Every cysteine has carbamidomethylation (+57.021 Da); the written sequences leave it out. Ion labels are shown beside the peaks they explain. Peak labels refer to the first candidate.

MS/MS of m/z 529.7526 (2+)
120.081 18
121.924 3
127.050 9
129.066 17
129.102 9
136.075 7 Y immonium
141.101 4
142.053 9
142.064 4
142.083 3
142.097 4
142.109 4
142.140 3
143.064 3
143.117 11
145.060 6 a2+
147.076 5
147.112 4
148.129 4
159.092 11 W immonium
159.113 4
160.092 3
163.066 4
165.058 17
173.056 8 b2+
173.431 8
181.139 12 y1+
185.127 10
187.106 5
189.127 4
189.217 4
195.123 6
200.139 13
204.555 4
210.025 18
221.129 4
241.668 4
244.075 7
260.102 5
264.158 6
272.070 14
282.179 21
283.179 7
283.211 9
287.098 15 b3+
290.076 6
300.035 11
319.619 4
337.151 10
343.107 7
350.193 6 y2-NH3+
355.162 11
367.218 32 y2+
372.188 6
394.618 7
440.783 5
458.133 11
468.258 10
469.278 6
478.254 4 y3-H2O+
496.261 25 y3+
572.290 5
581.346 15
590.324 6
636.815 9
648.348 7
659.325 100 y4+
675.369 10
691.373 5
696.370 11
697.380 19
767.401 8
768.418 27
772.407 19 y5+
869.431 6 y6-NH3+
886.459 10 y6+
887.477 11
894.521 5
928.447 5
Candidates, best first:
1. GDNIYEWR(+6) | high
PTMs: a heavy SILAC label on R8; Cleavages seen: 6 of 7; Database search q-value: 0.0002; Precursor neutral mass: 1057.491 Da

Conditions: Sample from Homo sapiens. Conditions of this sample: strain: HEK293T; material: cells; extract: FLAG pull-down of PP7-tagged RNA. The digest was prepared with trypsin. Precursors were fragmented using HCD; instrument: Orbitrap Fusion.